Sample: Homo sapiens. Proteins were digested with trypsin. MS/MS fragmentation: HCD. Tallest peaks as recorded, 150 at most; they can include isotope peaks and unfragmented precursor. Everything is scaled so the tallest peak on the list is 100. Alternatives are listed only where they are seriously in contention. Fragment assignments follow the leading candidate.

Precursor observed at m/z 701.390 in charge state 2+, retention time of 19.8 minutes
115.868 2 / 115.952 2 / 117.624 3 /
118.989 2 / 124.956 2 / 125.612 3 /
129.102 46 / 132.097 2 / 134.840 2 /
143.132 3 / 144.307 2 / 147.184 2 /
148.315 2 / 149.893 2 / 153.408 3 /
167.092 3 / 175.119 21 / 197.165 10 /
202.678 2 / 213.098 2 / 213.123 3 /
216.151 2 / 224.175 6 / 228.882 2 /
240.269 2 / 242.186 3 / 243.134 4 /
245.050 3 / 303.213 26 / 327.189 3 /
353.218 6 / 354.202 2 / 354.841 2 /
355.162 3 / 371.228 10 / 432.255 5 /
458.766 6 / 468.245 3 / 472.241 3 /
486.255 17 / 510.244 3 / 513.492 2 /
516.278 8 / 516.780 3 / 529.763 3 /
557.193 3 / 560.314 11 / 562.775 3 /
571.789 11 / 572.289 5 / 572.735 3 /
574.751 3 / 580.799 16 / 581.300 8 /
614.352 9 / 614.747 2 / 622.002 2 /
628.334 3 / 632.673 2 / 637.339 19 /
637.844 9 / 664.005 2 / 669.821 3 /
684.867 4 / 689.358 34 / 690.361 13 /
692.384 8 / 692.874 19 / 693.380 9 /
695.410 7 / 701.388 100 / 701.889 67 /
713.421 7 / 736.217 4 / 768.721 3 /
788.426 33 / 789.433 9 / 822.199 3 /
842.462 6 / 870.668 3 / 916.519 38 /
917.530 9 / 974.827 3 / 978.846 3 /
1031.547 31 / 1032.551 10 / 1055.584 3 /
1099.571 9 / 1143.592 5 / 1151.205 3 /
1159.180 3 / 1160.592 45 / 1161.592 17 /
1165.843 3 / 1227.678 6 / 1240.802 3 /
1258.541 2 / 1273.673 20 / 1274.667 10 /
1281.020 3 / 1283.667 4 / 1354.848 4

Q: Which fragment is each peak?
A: 175.119 y1; 303.213 y2; 432.255 y3; 560.314 y4; 689.358 y5; 788.426 y6; 916.519 y7; 458.766 y7(2+); 1031.547 y8; 516.278 y8(2+); 1160.592 y9; 580.799 y9(2+); 1273.673 y10; 637.339 y10(2+); 242.186 b2; 371.228 b3; 486.255 b4; 614.352 b5; 713.421 b6; 842.462 b7; 1099.571 b9; 571.789 y9-18(2+); 628.334 y10-18(2+); 224.175 b2-18; 353.218 b3-18; 354.202 b3-17; 468.245 b4-18; 695.410 b6-18; 692.384 p-18(2+); 692.874 p-17(2+); 701.388 p(2+); 243.134 int. LE; 472.241 int. EDKV; 516.780 y8(2+) M+1; 572.289 y9-18(2+) M+1; 581.300 y9(2+) M+1; 637.844 y10(2+) M+1; 690.361 y5 M+1; 693.380 p-17(2+) M+1; 701.889 p(2+) M+1; 789.433 y6 M+1; 917.530 y7 M+1; 1032.551 y8 M+1; 1161.592 y9 M+1; 1274.667 y10 M+1

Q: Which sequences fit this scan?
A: KLEDKVEQEKR (secure, 99%)

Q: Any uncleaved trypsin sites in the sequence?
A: Count: 3. Location: after K1, K5 and K10.

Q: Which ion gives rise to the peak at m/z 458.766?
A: What appears at m/z 458.766 is y7(2+), namely the last 7 residues (KVEQEKR), charge 2+.